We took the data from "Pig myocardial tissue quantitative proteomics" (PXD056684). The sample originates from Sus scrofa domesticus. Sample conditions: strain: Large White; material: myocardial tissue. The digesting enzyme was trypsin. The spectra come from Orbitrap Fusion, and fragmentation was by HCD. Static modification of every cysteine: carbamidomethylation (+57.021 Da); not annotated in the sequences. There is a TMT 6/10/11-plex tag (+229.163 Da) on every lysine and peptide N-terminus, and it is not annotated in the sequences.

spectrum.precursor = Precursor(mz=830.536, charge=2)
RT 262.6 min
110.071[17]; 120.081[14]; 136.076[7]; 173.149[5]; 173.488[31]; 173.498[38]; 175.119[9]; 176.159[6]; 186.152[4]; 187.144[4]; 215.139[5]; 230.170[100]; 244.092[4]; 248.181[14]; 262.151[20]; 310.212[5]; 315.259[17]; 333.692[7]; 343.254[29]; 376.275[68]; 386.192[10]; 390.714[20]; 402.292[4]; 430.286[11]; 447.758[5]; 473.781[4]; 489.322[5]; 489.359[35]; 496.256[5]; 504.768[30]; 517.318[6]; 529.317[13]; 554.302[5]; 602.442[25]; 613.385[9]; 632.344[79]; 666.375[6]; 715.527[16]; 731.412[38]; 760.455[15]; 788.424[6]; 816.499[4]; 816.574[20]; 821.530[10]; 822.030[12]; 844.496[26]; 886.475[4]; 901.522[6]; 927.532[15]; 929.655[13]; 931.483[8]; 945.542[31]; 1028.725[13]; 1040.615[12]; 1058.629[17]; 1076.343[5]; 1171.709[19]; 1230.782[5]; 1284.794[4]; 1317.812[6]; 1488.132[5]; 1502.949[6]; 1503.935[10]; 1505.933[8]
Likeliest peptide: LSSDVLTLLIK
Probability: 99%
Formula: C71[13C]8H140N14[15N]2O21
Calculated mass: 1659.0588 Da
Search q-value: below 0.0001
Protein match: Lon protease homolog, mitochondrial (LONP1, A0A8D1J7Z7)
Location: 691-701
Organism: Sus scrofa
Measured neutral mass: 1659.057 Da
Order taken from the database: none
Peaks accounted for: int LT-28 187.144, int LT 215.139, whole tag 230.170, a1 315.259, b1 343.254, y1 376.275, a2 402.292, b2 430.286, a3 489.322, y2 489.359, b3 517.318, y3 602.442, b4 632.344, y4 715.527, b5 731.412, a6 816.499, y5 816.574, p-18(2+) 821.530, p-18(2+)+i 822.030, b6 844.496, b7-18 927.532, y6 929.655, b7 945.542, y7 1028.725, b8-18 1040.615, b8 1058.629, b9 1171.709, y9 1230.782, b10 1284.794, y10 1317.812